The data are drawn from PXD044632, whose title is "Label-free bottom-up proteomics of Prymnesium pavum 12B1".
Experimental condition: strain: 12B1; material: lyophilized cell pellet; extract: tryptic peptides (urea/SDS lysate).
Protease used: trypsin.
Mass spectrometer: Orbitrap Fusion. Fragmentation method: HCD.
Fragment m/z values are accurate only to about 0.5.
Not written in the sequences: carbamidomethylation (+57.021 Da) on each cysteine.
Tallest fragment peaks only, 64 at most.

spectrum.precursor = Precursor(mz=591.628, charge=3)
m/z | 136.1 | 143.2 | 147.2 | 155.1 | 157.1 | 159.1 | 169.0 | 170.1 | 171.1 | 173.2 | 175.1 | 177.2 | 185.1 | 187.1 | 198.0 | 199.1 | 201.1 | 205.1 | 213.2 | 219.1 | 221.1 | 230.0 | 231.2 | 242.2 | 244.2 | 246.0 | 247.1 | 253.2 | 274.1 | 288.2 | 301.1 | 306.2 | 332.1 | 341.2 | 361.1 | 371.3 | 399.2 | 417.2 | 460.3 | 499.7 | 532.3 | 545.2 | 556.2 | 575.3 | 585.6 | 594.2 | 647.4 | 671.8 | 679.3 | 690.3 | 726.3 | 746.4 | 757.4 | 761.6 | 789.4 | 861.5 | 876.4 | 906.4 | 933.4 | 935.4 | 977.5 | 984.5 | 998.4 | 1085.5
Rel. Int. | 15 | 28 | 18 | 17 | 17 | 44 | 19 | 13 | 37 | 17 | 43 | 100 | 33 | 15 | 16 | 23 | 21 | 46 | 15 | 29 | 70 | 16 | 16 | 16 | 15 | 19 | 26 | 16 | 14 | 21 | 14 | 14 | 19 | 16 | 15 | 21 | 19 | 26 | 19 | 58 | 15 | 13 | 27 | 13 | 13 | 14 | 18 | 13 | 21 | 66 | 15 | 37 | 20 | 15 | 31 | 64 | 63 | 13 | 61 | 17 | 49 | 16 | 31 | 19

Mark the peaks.
157.1: y1-H2O+, 175.1: y1+, 198.0: b2-H2O+, 199.1: b2-NH3+, 371.3: y9+++, 399.2: b4-NH3+ or y3-H2O+, 417.2: y3+, 499.7: y8++, 532.3: y4+, 545.2: b5-H2O+, 556.2: y9++, 647.4: y5+, 679.3: y11++ or b12++, 746.4: y6+, 757.4: b7-H2O+, 861.5: y7+, 998.4: y8+

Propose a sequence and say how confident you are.
QSSLFVIHDVDDIER (confidence 0.99)

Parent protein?
Transcriptional regulator (AB1Y20_019325, A0AB34JRF7), residues 193 to 207.

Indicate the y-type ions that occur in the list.
y1, y3, y4, y5, y6, y7, y8 and y9.